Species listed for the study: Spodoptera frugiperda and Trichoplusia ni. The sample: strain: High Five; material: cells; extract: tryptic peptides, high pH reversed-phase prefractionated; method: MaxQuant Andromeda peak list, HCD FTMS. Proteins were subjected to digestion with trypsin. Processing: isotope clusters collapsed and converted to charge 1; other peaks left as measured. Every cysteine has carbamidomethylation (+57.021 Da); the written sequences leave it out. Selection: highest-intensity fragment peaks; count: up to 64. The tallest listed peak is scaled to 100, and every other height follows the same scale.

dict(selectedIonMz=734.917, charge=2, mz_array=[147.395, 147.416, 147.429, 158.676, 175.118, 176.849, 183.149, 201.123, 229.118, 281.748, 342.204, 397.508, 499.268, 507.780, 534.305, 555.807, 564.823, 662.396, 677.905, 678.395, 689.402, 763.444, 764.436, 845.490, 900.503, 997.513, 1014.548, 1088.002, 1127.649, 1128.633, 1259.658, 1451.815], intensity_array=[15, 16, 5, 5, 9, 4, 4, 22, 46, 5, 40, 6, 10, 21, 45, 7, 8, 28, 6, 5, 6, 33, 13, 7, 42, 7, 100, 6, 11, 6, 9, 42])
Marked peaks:
175.118: y1
534.305: y4
662.396: y5
763.444: y6
900.503: y7
1014.548: y8
507.780: y8++
229.118: b2
342.204: b3
997.513: y8-NH3
499.268: y8-NH3++
555.807: y9-NH3++
201.123: a2
Best hit: DLLINHTKPVYR
Est. probability: 99%
PTMs: none
Chemical formula: C67H109N19O18
Backbone bonds with an ion: 8 of 11
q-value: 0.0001
Protein: Protein claret segregational-like (LOC113506225, A0A7E5WVL1)